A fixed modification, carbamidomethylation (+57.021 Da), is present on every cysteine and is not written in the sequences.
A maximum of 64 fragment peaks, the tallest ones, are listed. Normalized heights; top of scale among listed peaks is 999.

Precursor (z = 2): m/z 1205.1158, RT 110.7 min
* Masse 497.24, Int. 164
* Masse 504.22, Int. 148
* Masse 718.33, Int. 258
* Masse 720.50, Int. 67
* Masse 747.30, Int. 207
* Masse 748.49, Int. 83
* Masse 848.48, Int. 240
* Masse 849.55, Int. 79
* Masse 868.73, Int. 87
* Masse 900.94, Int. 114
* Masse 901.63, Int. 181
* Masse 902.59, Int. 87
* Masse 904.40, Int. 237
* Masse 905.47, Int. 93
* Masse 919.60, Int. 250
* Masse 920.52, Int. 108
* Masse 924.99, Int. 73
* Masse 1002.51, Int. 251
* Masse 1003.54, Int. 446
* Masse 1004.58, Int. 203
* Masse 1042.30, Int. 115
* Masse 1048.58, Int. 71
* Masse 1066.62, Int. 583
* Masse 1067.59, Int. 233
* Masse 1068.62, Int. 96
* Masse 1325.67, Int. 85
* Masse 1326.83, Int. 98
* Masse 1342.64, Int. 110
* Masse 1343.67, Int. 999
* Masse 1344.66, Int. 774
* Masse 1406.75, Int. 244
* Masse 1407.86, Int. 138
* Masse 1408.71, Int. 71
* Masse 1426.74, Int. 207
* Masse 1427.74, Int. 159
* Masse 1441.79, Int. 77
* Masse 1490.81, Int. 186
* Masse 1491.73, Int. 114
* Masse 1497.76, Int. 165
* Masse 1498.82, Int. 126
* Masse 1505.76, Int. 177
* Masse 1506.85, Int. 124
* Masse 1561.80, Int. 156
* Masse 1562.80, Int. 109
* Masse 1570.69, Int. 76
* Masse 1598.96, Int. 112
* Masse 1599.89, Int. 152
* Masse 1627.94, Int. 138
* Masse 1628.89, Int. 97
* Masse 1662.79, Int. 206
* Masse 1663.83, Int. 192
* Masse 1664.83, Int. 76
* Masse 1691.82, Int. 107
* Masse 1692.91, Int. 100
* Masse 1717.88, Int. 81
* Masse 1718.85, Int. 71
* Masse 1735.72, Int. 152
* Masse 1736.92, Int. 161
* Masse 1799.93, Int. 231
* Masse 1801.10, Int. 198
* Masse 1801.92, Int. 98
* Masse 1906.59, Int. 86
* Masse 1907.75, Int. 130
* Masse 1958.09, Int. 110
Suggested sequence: AAAIAVIHTAM(ox)PAGDVWTIDQNK
Estimated confidence: 0.99
Alternatives: none found
Chemical formula: C106H169N29O33S
Protein match: Type IV fimbrial subunit (pilA, D3K481)
Position in protein: 158-180
Protein's organism: Bdellovibrio bacteriovorus
Neutral mass: 2408.217 Da
Order not fixed by the main ion series: A1-I4, A5-V6, P12-D15, T18-I19, D20-K23
Assigned peaks: 497.24: b_6, 504.22: y_4, 718.33: y_6, 848.48: b_9, 849.55: b_9+i, 901.63: b_10-18, 902.59: b_10-18+i, 904.40: y_7, 905.47: y_7+i, 919.60: b_10, 920.52: b_10+i, 1003.54: y_8, 1004.58: y_8+i, 1042.30: y_19^2, 1048.58: b_11-18, 1066.62: b_11, 1067.59: b_11+i, 1325.67: y_12-18, 1343.67: y_12, 1344.66: y_12+i, 1406.75: b_15, 1407.86: b_15+i, 1490.81: y_13, 1491.73: y_13+i, 1505.76: b_16, 1506.85: b_16+i, 1561.80: y_14, 1562.80: y_14+i, 1662.79: y_15, 1663.83: y_15+i, 1691.82: b_17, 1692.91: b_17+i, 1799.93: y_16, 1801.10: y_16+i

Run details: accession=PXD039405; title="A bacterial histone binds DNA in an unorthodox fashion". Conditions of this sample: organism: Bdellovibrio bacteriovorus; material: cells; extract: sucrose gradient top fraction (soluble cytosolic proteins); method: LTQ Orbitrap Velos, CID, 120 min stepped gradient. Digestion protease: trypsin. The data were collected using CID fragmentation. Low-resolution MS/MS; allow 0.5 m/z on fragment masses.